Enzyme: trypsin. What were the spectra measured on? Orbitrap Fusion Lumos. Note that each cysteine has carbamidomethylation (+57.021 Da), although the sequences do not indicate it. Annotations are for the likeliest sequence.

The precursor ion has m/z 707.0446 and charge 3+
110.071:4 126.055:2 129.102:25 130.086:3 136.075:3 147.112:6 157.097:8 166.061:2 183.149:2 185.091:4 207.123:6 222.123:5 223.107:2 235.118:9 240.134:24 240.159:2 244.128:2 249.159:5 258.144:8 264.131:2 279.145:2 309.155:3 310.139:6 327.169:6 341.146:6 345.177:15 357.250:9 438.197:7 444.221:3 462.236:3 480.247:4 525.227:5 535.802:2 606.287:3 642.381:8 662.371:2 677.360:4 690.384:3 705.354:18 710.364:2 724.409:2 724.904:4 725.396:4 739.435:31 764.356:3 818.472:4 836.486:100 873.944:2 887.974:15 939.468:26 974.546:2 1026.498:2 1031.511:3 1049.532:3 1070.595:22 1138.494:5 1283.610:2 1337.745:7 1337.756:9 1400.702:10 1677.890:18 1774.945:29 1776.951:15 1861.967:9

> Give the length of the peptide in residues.
20 residues.

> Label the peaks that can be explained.
imm. H 110.071, y1-H2O 129.102, y1-NH3 130.086, y1 147.112, int. SP-CO 157.097, int. SP 185.091, int. PH-CO 207.123, int. PH 235.118, b2-H2O 240.134, b2 258.144, int. PPD 310.139, b3-H2O 327.169, int. PDQ 341.146, b3 345.177, y3 357.250, int. PPDQ 438.197, int. PPPST 480.247, y10 2+ 535.802, int. PPDQPA 606.287, y6 642.381, y14-H2O 2+ 724.409, y14-NH3 2+ 724.904, y7 739.435, b7-H2O 764.356, y8-H2O 818.472, y8 836.486, y17 2+ 887.974, b10-H2O 1031.511, b10 1049.532, y10 1070.595, y13 1337.756, y16 1677.890, y17 1774.945, y18 1861.967

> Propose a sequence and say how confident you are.
#1 EKSPPDQPAVPHPPPSTPIK: secure